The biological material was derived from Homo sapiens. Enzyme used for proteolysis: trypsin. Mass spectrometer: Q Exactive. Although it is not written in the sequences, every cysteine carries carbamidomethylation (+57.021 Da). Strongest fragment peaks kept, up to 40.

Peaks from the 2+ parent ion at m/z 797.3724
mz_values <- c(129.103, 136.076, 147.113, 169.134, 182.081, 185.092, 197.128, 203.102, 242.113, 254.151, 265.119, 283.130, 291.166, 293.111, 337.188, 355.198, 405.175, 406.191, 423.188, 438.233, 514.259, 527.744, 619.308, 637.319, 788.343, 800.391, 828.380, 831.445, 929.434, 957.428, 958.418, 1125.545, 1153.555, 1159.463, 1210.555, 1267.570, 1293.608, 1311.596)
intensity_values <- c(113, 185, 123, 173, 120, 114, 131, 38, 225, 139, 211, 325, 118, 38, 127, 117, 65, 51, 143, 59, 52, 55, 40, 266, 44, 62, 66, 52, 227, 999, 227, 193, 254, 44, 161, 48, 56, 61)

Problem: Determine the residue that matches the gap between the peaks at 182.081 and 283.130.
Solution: The two peaks differ by 101.049; this matches threonine (T), residue mass 101.048.

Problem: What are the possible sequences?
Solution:
1. LREDENAEPVGTTY	0.99

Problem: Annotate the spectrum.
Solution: 136.076: immonium Y | 169.134: internal-PV-CO | 182.081: y1 | 185.092: internal-TT-H2O | 197.128: internal-PV | 203.102: internal-TT | 254.151: internal-PVG | 265.119: y2-H2O | 283.130: y2 | 355.198: internal-PVGT | 423.188: y4-H2O | 514.259: b4 | 527.744: b9++ | 619.308: y6-H2O | 637.319: y6 | 800.391: a7 | 828.380: b7 | 929.434: a8 | 957.428: b8 | 1153.555: b10 | 1210.555: b11 | 1293.608: b12-H2O | 1311.596: b12